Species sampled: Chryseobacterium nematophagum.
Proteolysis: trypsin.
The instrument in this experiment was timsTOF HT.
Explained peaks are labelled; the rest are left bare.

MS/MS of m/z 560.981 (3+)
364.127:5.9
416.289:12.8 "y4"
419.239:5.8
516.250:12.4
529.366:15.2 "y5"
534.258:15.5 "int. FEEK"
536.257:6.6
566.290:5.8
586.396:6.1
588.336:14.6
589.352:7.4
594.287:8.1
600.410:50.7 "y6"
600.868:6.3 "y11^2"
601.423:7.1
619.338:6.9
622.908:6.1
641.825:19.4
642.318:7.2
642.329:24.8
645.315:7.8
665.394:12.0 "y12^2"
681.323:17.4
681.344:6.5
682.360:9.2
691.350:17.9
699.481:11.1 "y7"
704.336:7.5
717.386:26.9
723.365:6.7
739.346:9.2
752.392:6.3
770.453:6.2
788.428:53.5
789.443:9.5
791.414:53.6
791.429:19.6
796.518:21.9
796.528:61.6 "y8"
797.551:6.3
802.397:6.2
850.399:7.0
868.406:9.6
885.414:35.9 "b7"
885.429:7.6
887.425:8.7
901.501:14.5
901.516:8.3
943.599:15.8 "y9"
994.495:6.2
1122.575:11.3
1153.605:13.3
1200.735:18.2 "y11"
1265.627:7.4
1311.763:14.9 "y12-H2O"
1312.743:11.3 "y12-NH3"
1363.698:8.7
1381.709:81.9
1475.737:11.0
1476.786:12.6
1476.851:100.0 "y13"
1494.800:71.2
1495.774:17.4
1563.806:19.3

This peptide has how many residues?
The peptide is 15 residues long.

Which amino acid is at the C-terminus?
Lysine [K].

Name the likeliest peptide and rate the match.
#1 GFFEEKFPVALGIVK - 0.99

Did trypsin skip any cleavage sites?
1 found, after K6.

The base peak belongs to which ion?
What appears at m/z 1476.851 is y13, namely the last 13 residues (FEEKFPVALGIVK), charge 1+.

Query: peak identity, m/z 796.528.
m/z 796.528: y8, the last 8 residues (PVALGIVK), charge 1+.